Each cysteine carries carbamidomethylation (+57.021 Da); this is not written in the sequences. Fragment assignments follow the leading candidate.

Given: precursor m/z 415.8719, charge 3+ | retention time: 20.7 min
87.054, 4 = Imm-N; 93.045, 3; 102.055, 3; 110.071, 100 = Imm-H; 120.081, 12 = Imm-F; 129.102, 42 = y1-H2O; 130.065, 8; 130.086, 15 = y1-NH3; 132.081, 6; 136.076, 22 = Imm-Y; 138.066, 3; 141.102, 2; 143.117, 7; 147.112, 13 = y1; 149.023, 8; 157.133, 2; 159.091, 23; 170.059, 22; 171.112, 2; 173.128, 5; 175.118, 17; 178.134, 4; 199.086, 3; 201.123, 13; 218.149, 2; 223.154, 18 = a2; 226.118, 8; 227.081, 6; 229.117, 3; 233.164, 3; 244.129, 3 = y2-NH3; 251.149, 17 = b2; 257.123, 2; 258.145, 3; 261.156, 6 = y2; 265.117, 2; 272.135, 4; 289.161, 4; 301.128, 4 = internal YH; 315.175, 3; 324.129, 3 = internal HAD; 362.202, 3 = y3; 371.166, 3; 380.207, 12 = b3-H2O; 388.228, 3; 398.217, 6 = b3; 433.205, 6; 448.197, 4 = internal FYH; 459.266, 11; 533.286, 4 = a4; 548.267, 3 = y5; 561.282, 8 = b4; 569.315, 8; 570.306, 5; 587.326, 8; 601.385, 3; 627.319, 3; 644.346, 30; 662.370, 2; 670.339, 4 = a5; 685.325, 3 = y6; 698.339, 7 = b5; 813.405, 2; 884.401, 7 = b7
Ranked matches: {"HLFYHADTNK": "99%"}
Mods: none
Elemental formula: C57H80N16O16
Calculated mass: 1244.5938 Da
Explained intensity: 55%
Backbone bonds with an ion: 7 of 9
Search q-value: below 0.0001
Protein match: Reticulocalbin-3 (A0A3Q0KPD3)
Location: 279-288
Protein's organism: Schistosoma mansoni
Neutral mass: 1244.594 Da
Order taken from the database: H1-L2, A6-D7

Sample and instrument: The analysed material came from Schistosoma mansoni. Sample details: material: male posterior third (back end); time: adult, 45 days after mouse infection; sex: male. Protein digestion was performed with trypsin.